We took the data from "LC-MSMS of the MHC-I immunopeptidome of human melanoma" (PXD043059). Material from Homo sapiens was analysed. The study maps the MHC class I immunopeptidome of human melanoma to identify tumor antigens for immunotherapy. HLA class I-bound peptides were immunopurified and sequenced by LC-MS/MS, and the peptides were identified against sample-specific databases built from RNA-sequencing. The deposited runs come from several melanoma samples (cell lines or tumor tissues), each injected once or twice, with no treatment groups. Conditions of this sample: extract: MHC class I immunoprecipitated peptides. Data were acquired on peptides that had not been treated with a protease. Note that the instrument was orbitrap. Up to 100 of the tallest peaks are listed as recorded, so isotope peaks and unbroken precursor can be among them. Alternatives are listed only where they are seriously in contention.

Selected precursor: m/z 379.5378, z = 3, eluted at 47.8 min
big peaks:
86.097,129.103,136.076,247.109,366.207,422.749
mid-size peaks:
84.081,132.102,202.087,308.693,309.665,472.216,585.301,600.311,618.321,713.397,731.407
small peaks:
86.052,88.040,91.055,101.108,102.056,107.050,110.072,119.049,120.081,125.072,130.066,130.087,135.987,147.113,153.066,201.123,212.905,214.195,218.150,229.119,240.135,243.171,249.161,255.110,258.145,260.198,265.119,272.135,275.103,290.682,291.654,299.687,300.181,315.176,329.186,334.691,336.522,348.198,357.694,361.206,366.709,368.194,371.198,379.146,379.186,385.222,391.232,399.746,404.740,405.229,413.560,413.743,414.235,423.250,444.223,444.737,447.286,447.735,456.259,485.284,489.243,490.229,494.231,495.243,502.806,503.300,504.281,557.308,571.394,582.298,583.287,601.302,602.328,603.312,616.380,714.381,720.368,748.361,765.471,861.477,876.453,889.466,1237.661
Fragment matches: 132.102 y1, 260.198 y2, 616.380 y5, 308.693 y5++, 731.407 y6, 366.207 y6++, 422.749 y7++, 504.281 y8++, 336.522 y8+++, 748.361 b6, 243.171 y2-NH3, 299.687 y5-H2O++, 300.181 y5-NH3++, 713.397 y6-H2O, 714.381 y6-NH3, 357.694 y6-NH3++, 413.743 y7-H2O++, 414.235 y7-NH3++, 275.103 b2-H2O, 102.056 a1, 265.119 a2, 720.368 a6, 201.123 internal-LD-CO, 229.119 internal-LD, 240.135 internal-EK-H2O, 258.145 internal-EK, 272.135 internal-DR, 329.186 internal-AEK, 385.222 internal-LDR, 456.259 internal-LDRA, 472.216 internal-DRAE, 485.284 internal-RAEK, 84.081 imm. K-NH3, 86.097 imm. L/I, 88.040 imm. D, 101.108 imm. K, 136.076 imm. Y, 366.709 y6++ iso1, 423.250 y7++ iso1
Interpretation: EYLDRAEKL (confidence 99%)
Calculated monoisotopic mass: 1135.5873 Da; Error: +3.7 ppm; Matched intensity: 60%; Bonds covered: 7 of 8; Protein: Vacuolar protein sorting-associated protein 4B (VPS4B, O75351); Species: Homo sapiens; Precursor neutral mass: 1135.592 Da; Residues whose order the peaks leave open: R5-A6